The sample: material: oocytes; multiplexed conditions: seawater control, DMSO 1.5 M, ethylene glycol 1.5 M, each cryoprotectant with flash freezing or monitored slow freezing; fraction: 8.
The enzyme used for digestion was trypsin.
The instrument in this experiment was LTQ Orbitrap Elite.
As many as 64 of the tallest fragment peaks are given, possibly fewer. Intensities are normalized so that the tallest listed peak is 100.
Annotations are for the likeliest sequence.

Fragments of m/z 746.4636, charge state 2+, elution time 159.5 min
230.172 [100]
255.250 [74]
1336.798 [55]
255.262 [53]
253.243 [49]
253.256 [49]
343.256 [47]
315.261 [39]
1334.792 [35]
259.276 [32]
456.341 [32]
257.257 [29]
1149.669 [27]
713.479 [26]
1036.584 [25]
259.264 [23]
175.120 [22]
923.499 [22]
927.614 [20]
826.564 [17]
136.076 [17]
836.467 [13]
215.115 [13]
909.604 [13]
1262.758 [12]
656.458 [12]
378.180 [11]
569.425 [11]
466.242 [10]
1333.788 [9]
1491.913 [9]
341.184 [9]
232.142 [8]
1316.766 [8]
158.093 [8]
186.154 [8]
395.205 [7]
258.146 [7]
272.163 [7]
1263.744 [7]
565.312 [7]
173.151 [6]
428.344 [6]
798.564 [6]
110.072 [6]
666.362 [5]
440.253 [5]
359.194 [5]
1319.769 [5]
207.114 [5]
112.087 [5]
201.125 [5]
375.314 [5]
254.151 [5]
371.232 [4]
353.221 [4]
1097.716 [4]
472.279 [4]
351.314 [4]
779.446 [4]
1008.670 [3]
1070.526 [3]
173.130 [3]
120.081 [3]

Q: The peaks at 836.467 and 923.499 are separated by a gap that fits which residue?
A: For a gap of 87.032, the match is serine (S), with residue mass 87.032.

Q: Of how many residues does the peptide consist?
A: The peptide is 12 residues long.

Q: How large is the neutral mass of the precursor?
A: With 1.00728 as the proton mass, (m/z − 1.00728) × 2 = 1490.913 Da.

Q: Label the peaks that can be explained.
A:
* 175.120 = y1 +R
* 232.142 = y2 +G
* 395.205 = y3 +Y
* 466.242 = y4 +A
* 565.312 = y5 +V
* 666.362 = y6 +T
* 779.446 = y7 +L
* 836.467 = y8 +G
* 923.499 = y9 +S
* 1036.584 = y10 +L
* 1149.669 = y11 +L
* 343.256 = b1 +[TMT6plex]-L
* 456.341 = b2 +L
* 569.425 = b3 +L
* 656.458 = b4 +S
* 713.479 = b5 +G
* 826.564 = b6 +L
* 927.614 = b7 +T
* 1097.716 = b9 +VA
* 158.093 = y1-NH3
* 215.115 = y2-NH3
* 378.180 = y3-NH3
* 909.604 = b7-H2O
* 1008.670 = b8-H2O
* 315.261 = a1
* 428.344 = a2
* 798.564 = a6
* 1491.913 = parent
* 254.151 = internal GLT-H2O
* 258.146 = internal LSG
* 272.163 = internal GLT
* 359.194 = internal SGLT
* 371.232 = internal LLSG
* 112.087 = R-NH3 immonium
* 136.076 = Y immonium
* 230.172 = intact tag

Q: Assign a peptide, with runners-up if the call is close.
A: [TMT6plex]-LLLSGLTVAYGR (99%)

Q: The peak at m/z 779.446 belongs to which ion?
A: The signal at m/z 779.446 is annotated y7: the last 7 residues (LTVAYGR), charge 1+.